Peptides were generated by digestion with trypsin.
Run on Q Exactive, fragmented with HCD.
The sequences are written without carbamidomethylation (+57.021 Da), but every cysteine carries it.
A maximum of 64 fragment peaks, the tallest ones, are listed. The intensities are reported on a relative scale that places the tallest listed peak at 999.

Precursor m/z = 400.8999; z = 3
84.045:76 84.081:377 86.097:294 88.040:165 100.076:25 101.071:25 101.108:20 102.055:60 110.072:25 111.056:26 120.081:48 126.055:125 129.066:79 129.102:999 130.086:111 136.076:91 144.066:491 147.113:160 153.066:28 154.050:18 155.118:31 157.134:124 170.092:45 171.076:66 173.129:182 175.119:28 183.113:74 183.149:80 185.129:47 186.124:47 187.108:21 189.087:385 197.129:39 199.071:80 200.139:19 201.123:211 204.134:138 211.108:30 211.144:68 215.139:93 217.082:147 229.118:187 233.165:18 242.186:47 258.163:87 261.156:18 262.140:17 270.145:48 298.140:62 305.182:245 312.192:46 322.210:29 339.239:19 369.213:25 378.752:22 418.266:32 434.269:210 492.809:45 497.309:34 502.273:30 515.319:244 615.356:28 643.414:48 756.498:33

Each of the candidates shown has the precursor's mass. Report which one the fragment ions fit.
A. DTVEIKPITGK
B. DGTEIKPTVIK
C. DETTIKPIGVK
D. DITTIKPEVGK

Candidate A. A count of matched b and y ions gives 12 for A, 1 for B, 1 for C and 3 for D.

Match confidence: 99%
Labelled peaks:
y(1): 147.113
y(2): 204.134
y(3): 305.182
y(4): 418.266
y(5): 515.319
y(5)^2: 258.163
y(6): 643.414
y(6)^2: 322.210
y(7): 756.498
y(7)^2: 378.752
y(9)^2: 492.809
b(2): 217.082
y(1)-H2O: 129.102
y(1)-NH3: 130.086
y(2)-H2O: 186.124
y(2)-NH3: 187.108
y(4)-NH3^2: 201.123
y(5)-H2O: 497.309
y(8)-H2O^2: 434.269
b(2)-H2O: 199.071
b(3)-H2O: 298.140
a(1): 88.040
a(2): 189.087
PI-CO internal: 183.149
IT-H2O internal: 197.129
VE-H2O internal: 211.108
PI internal: 211.144
IT internal: 215.139
VE internal: 229.118
IK internal: 242.186
PIT internal: 312.192
IKP internal: 339.239
PITG internal: 369.213
Imm-E-H2O: 84.045
Imm-K-NH3: 84.081
Imm-L/I: 86.097
Imm-K: 101.108
Imm-E: 102.055